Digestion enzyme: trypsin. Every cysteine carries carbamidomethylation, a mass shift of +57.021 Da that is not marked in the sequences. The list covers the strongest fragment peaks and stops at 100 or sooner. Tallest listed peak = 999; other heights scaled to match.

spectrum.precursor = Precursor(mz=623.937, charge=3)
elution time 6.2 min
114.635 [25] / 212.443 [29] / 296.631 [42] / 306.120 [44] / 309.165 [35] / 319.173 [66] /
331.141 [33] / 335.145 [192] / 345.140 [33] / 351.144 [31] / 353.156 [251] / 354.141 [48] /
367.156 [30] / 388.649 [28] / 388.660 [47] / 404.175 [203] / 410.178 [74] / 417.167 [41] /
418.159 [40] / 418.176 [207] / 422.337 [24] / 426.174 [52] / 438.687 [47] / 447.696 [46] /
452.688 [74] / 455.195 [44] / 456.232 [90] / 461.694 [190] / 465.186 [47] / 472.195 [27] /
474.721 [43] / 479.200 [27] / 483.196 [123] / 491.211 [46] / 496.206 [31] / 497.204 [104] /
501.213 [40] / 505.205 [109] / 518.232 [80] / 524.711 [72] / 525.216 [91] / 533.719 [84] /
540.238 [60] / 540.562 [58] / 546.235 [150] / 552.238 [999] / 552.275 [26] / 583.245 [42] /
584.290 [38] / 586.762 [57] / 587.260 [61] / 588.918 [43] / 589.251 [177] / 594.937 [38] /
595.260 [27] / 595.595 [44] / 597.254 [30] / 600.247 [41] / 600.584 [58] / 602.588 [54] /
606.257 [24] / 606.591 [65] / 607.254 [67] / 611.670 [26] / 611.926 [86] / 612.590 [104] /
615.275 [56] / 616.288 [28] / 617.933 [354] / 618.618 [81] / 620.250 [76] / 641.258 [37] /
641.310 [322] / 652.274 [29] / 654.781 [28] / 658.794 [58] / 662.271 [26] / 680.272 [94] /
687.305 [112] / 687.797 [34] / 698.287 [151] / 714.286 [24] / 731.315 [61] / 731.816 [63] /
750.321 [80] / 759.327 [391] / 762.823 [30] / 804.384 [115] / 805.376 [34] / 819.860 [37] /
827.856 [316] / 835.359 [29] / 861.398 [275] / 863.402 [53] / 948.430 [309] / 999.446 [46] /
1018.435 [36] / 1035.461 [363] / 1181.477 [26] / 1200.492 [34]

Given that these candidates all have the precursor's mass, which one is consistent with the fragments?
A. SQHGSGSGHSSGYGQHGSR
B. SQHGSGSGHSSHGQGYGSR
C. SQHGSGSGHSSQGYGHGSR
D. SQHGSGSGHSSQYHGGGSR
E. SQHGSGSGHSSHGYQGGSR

A.

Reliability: secure
Annotated peaks:
319.173  y3
335.145  b3-H2O
353.156  b3
410.178  b4
418.176  b9++
452.688  b10-H2O++
456.232  y4
461.694  b10++
474.721  y9++
479.200  b5-H2O
496.206  b11-H2O++
497.204  b5
505.205  b11++
518.232  y10++
524.711  b12-H2O++
525.216  b12-H2O++ isotope
533.719  b12++
552.238  y17+++
584.290  y5
586.762  y11++
587.260  y11++ isotope
615.275  y12++
617.933  precursor-H2O+++
641.258  b7
641.310  y6
658.794  y13++
680.272  b8-H2O
687.305  y14++
698.287  b8
750.321  y16-H2O++
759.327  y16++
804.384  y7
827.856  y17++
861.398  y8
948.430  y9
1018.435  y10-NH3
1035.461  y10